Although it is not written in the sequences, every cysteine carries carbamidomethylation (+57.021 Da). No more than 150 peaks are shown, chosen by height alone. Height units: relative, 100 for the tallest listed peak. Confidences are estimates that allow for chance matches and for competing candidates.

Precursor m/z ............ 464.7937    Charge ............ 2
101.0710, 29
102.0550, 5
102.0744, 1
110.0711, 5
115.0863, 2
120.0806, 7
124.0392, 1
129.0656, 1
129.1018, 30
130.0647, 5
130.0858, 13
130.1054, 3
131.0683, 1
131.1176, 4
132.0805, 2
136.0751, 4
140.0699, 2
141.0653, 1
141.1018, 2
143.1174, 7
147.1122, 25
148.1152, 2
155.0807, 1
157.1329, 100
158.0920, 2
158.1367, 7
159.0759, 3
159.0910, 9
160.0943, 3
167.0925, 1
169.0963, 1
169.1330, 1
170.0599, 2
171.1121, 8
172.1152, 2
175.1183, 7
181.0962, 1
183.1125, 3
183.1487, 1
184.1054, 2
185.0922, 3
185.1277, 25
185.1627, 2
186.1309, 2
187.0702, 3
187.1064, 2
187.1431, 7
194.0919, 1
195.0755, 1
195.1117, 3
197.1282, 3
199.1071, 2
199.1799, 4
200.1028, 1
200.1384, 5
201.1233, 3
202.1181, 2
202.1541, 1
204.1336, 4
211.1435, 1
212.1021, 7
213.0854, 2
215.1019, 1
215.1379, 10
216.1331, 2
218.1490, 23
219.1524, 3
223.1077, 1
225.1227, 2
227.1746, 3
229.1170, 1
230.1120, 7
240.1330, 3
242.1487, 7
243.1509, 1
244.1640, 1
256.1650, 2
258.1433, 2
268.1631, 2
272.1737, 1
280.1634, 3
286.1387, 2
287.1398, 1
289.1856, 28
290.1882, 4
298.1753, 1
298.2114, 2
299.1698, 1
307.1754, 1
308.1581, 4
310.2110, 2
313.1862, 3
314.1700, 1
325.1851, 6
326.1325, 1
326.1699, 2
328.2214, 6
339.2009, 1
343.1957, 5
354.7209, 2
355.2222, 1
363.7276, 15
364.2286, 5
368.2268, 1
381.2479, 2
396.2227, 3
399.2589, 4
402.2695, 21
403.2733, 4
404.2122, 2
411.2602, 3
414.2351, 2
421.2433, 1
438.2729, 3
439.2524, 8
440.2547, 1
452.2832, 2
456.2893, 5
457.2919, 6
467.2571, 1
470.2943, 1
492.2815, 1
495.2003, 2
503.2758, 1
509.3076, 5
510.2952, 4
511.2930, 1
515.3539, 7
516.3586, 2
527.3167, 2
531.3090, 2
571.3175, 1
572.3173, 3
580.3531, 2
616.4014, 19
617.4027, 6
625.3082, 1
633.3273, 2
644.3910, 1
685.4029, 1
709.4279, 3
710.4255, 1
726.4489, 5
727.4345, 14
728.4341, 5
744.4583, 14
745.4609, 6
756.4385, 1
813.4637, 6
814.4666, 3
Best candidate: ALQTILAAK (very strong, 99%)
PTMs: none
Calculated mass: 927.5753 Da
Matched intensity: 68%
Backbone bonds with an ion: 7 of 8
Fragment assignments: 147.1122: y1 | 218.1490: y2 | 289.1856: y3 | 402.2695: y4 | 515.3539: y5 | 616.4014: y6 | 744.4583: y7 | 185.1277: b2 | 313.1862: b3 | 414.2351: b4 | 527.3167: b5 | 129.1018: y1-H2O | 130.0858: y1-NH3 | 200.1384: y2-H2O | 201.1233: y2-NH3 | 726.4489: y7-H2O | 727.4345: y7-NH3 | 363.7276: y7-H2O++ | 396.2227: b4-H2O | 509.3076: b5-H2O | 510.2952: b5-NH3 | 157.1329: a2 | 187.1431: internal TI-CO | 197.1282: internal TI-H2O | 199.1799: internal IL-CO | 202.1181: internal QT-CO | 212.1021: internal QT-H2O | 215.1379: internal TI | 227.1746: internal IL | 230.1120: internal QT | 242.1487: internal LQ | 256.1650: internal LAA | 298.2114: internal ILA | 310.2110: internal TIL-H2O | 325.1851: internal LQT-H2O | 328.2214: internal TIL | 343.1957: internal LQT | 399.2589: internal TILA | 101.0710: Q immonium | 102.0744: Q immonium isotope | 130.1054: y1-H2O isotope | 148.1152: y1 isotope | 158.1367: a2 isotope | 186.1309: b2 isotope | 219.1524: y2 isotope | 243.1509: internal LQ isotope | 290.1882: y3 isotope | 364.2286: y7-H2O++ isotope | 403.2733: y4 isotope | 516.3586: y5 isotope | 617.4027: y6 isotope | 728.4341: y7-NH3 isotope | 745.4609: y7 isotope

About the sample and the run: Proteins were subjected to digestion with trypsin. The instrument in this experiment was Q Exactive HF; ions were fragmented by HCD.